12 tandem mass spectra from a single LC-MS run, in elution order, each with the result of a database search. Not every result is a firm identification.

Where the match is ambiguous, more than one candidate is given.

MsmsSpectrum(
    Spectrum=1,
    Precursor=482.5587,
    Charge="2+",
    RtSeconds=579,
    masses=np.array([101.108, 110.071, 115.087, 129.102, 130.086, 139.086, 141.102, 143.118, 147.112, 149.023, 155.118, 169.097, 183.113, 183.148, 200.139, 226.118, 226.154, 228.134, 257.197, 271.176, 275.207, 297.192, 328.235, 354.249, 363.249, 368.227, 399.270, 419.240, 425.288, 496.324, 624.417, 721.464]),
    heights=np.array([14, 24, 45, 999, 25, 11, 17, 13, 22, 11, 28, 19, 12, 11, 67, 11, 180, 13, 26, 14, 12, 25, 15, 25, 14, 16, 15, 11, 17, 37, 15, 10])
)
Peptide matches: unidentified

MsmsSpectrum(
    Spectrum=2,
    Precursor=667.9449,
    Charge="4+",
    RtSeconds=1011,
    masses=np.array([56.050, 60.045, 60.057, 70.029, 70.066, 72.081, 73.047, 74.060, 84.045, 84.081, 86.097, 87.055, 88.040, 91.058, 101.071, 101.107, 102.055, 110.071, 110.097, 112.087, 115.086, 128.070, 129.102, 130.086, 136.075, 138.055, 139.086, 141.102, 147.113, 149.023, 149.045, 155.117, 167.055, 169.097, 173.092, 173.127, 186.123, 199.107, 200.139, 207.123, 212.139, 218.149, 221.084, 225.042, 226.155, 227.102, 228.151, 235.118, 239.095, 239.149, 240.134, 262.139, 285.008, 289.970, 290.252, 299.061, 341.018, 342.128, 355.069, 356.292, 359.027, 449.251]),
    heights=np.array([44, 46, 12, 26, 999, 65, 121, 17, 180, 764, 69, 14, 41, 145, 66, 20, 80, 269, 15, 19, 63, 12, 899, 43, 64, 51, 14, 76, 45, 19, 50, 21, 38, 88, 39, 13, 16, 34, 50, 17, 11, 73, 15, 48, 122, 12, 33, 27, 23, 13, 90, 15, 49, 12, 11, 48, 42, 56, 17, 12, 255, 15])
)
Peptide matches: unassigned

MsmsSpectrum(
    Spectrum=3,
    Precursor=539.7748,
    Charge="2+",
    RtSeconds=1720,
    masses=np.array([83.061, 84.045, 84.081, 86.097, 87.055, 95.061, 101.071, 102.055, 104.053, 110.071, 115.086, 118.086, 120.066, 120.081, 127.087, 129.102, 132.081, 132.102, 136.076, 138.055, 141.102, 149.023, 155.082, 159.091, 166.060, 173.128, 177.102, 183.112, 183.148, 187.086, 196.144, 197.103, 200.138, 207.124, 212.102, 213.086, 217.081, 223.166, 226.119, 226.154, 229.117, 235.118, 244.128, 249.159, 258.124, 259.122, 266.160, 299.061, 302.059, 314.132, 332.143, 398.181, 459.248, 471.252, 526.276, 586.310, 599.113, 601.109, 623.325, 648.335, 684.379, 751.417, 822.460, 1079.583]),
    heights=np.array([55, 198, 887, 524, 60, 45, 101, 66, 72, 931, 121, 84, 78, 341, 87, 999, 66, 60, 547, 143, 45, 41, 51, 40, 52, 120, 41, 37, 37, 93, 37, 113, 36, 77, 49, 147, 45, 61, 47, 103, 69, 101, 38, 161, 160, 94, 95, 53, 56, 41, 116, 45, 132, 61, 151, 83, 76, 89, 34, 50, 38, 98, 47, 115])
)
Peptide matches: no peptide assigned

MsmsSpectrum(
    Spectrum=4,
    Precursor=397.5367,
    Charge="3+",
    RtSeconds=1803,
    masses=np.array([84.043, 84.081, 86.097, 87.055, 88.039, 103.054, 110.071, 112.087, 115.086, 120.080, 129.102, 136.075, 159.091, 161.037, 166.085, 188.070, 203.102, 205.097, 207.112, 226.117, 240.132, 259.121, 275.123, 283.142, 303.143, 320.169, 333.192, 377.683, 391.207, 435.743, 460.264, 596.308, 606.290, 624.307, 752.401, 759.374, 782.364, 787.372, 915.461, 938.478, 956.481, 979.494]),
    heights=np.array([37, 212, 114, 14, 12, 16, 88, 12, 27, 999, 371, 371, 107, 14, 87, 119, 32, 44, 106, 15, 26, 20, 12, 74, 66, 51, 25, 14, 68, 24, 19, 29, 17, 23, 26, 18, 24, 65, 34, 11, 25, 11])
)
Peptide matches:
* AYRPPSGEKW - 99%
Formula: C55H79N15O15
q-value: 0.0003
Source protein: NK-tumor recognition protein (NKTR, P30414)
Residues: 374-383
What each peak is: 205.097 y1, 333.192 y2, 606.290 y5, 956.481 y8, 391.207 b3, 938.478 y8-H2O, 207.112 a2, 84.043 E-H2O immonium, 84.081 K-NH3 immonium, 112.087 R-NH3 immonium, 136.075 Y immonium, 159.091 W immonium

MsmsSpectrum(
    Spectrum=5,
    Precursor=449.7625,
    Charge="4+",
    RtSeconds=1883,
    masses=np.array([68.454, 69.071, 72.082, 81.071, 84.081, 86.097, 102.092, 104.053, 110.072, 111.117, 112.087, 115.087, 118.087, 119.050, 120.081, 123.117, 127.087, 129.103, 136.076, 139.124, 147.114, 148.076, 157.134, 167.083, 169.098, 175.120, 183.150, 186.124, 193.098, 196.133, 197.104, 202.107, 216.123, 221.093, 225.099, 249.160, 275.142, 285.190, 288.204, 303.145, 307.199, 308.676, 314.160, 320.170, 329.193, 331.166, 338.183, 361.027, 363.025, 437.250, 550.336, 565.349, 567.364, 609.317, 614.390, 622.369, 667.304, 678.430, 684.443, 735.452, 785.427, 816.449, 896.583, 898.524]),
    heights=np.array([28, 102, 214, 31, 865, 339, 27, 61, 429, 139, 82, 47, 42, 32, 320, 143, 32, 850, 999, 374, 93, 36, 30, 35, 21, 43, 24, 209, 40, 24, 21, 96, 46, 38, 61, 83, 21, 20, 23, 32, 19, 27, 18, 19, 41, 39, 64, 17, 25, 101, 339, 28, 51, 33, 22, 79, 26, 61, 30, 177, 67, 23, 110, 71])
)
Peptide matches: unassigned

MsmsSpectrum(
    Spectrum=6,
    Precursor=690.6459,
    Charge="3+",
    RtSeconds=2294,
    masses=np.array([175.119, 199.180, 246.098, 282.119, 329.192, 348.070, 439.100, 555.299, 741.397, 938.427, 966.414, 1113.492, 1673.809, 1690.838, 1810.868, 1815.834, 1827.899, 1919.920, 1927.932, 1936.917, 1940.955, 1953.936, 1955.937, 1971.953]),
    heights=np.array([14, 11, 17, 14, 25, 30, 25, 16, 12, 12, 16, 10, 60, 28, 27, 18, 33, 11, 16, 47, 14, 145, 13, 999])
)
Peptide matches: no confident match

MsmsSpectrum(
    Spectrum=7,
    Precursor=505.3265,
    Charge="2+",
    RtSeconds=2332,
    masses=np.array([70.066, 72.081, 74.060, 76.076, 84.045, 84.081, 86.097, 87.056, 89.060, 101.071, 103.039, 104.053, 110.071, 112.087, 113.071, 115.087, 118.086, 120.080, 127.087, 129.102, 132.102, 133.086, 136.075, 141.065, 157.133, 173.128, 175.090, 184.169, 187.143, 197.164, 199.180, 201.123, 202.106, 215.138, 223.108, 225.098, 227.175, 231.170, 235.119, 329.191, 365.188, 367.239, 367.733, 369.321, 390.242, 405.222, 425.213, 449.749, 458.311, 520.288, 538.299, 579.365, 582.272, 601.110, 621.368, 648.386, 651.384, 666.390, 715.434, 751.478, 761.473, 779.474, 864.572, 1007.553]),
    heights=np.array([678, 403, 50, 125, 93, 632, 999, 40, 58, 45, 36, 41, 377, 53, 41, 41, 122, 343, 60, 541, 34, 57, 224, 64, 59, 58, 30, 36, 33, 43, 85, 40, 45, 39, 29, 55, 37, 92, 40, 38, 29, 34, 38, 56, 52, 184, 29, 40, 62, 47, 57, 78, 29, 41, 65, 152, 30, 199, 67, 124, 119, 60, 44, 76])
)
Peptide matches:
* KLLSHSLLV - 45%
What each peak is: 118.086 y1, 231.170 y2, 579.365 b5, 666.390 b6, 779.474 b7, 390.242 b7(2+), 648.386 b6-H2O, 761.473 b7-H2O, 751.478 a7, 425.213 internal-LSHS, 72.081 V immonium, 84.081 K-NH3 immonium, 86.097 L/I immonium, 110.071 H immonium

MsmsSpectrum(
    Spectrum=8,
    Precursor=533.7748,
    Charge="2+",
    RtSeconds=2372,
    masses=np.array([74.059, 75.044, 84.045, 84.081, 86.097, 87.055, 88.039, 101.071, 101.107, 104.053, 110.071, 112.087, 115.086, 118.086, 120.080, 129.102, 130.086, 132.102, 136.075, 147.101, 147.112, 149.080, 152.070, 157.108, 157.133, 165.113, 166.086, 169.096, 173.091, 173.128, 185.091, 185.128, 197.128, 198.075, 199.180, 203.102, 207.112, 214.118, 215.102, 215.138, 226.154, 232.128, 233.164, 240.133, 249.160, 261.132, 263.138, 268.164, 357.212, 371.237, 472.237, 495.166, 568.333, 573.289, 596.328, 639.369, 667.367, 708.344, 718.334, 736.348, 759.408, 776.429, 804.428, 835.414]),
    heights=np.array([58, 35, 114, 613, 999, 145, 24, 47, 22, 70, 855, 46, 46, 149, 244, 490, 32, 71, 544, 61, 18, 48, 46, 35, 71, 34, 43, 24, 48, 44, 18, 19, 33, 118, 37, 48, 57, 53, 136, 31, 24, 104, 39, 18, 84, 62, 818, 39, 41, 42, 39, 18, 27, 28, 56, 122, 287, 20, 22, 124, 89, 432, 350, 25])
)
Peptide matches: no peptide assigned

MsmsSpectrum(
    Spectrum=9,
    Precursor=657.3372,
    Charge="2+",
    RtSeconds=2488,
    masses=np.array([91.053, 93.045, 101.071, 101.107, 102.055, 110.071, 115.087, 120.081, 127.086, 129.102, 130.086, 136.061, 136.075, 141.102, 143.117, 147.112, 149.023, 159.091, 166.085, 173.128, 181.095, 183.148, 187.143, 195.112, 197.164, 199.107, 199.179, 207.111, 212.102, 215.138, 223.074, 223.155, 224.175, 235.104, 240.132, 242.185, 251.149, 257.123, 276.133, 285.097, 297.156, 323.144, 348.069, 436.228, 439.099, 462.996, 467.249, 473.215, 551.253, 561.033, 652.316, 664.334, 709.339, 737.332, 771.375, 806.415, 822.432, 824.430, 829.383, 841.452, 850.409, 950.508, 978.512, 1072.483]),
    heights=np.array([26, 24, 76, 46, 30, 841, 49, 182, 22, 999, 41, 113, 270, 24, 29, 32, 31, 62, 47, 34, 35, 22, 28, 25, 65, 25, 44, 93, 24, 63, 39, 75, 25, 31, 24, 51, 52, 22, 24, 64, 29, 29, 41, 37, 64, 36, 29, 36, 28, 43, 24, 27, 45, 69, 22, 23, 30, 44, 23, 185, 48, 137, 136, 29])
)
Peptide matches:
* KLWDINAHITC - 99%
Formula: C59H92N16O16S
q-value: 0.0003
Source protein: Polycomb group RING finger protein 3 (PCGF3, Q3KNV8)
Residues: 7-17
What each peak is: 223.074 y2, 473.215 y4, 771.375 y7, 1072.483 y9, 242.185 b2, 841.452 b7, 978.512 b8, 224.175 b2-H2O, 824.430 b7-NH3, 101.107 a1, 323.144 internal-NAH, 436.228 internal-INAH, 110.071 H immonium, 159.091 W immonium

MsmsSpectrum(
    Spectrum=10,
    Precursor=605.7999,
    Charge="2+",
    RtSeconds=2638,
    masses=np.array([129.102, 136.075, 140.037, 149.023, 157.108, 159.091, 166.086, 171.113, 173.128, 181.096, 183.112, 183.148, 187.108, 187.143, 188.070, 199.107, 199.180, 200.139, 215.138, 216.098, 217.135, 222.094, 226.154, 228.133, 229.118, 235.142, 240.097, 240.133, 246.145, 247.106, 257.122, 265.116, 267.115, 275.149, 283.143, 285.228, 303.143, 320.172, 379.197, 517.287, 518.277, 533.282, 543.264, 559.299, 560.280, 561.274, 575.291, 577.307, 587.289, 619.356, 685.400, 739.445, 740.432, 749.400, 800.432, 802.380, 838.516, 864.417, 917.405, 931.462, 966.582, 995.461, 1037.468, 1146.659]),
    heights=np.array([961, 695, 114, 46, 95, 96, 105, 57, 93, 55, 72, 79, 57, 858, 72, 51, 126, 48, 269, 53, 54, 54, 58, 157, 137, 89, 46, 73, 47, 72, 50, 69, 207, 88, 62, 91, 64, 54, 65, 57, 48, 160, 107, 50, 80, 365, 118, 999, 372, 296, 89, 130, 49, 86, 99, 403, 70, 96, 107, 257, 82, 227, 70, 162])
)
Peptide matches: unassigned

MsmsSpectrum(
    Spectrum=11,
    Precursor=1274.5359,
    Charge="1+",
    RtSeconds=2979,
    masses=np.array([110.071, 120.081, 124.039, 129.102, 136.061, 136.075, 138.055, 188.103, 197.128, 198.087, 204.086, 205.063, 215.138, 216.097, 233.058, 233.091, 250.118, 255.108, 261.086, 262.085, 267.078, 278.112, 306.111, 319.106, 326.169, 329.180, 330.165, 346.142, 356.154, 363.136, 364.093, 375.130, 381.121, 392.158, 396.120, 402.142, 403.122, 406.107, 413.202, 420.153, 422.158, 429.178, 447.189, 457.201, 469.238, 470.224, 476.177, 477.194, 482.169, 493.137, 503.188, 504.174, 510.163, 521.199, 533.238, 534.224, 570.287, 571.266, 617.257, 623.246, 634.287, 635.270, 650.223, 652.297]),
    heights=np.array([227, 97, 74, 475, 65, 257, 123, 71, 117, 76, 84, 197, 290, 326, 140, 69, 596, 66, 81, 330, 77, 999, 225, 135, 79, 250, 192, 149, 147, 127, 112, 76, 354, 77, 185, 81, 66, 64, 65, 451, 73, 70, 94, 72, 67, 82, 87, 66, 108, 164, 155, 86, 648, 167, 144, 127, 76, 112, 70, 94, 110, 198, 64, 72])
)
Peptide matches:
* NYCEITGM[+15.9949]NTL - 90%
Formula: C52H83N13O20S2
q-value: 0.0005
Source protein: Outer kinetochore KNL1 complex subunit KNL1 (KNL1, Q8NG31)
Residues: 128-138
What each peak is: 652.297 y6, 278.112 b2, 381.121 b3, 510.163 b4, 623.246 b5, 215.138 y2-H2O, 329.180 y3-H2O, 533.238 y5-H2O, 534.224 y5-NH3, 634.287 y6-H2O, 635.270 y6-NH3, 250.118 a2, 482.169 a4, 306.111 internal-TGM[+15.9949], 319.106 internal-GM[+15.9949]N, 346.142 internal-CEI, 396.120 internal-YCE, 420.153 internal-TGM[+15.9949]N, 447.189 internal-CEIT, 136.075 Y immonium

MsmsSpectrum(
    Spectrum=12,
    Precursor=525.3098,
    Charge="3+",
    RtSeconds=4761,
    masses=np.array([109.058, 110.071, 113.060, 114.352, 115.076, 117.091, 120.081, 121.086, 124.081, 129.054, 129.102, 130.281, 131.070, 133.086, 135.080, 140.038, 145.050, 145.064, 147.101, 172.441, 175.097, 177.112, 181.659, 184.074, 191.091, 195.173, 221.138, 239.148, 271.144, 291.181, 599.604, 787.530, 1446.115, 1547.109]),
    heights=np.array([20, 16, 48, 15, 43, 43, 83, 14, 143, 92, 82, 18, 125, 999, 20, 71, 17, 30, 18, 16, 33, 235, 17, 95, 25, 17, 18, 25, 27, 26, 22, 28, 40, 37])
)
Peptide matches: unidentified

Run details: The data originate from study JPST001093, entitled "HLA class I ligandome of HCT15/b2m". Source organism: Homo sapiens. Protease treatment was omitted before the peptides were measured. The mass spectrometer used for acquisition was Q Exactive.